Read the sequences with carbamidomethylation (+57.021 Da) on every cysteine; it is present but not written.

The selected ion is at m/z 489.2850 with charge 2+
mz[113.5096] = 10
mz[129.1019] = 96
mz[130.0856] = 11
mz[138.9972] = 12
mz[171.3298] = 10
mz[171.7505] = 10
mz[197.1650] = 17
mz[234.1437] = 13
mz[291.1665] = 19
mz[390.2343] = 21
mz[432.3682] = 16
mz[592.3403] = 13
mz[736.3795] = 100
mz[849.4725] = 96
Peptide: KLGSTTVGSK (prob. 0.99)
Modifications: none; Formula: C41H76N12O15; Calculated monoisotopic mass: 976.5553 Da; Precursor mass error: +0.1 ppm; Cleavages seen: 6 of 9; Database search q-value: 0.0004; Order taken from the database: G3-S4, S9-K10
Fragment annotation: 736.3795 (y8), 849.4725 (y9), 129.1019 (y1-H2O), 390.2343 (y4), 291.1665 (y3), 592.3403 (y6), 234.1437 (y2), 130.0856 (y1-NH3)

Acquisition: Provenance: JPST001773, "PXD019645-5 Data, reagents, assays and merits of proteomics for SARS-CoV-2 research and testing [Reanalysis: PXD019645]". Peptides were generated by digestion with trypsin. Acquired on Orbitrap Fusion Lumos.